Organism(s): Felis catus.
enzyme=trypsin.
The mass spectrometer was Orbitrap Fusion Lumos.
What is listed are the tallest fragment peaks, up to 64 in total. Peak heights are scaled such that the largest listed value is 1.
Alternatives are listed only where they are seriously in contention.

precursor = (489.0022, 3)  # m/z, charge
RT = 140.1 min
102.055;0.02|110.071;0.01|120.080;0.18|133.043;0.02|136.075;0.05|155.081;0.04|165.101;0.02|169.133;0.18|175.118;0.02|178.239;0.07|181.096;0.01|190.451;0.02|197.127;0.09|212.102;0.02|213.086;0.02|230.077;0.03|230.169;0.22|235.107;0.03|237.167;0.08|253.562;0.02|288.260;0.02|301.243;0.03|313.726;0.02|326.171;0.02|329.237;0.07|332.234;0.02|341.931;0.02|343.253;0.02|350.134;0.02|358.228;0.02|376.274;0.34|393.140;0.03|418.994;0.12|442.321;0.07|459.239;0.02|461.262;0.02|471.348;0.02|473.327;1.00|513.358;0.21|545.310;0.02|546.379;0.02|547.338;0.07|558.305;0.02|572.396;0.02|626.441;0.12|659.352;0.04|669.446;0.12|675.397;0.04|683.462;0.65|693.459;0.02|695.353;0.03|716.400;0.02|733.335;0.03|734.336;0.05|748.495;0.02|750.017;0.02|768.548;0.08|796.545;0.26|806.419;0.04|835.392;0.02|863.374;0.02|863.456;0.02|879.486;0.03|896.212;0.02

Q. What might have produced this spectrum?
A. [TMT6plex]-VIALGLPVPK[TMT6plex] [0.99]

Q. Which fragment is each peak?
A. 169.133 (int. PV-CO), 197.127 (int. PV), 230.169 (cleaved tag), 237.167 (y2(2+)), 301.243 (a1), 329.237 (b1), 376.274 (y1), 442.321 (b2), 473.327 (y2), 513.358 (b3), 572.396 (y3), 626.441 (b4), 669.446 (y4), 683.462 (b5), 768.548 (a6), 796.545 (b6)

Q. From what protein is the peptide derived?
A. VWFA domain-containing protein (VWA8, A0ABI7Y807), residues 238 to 247.

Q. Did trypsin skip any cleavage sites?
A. The peptide contains none.

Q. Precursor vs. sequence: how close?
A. That is an error of +0.2 ppm, since the calculated m/z is 489.0021.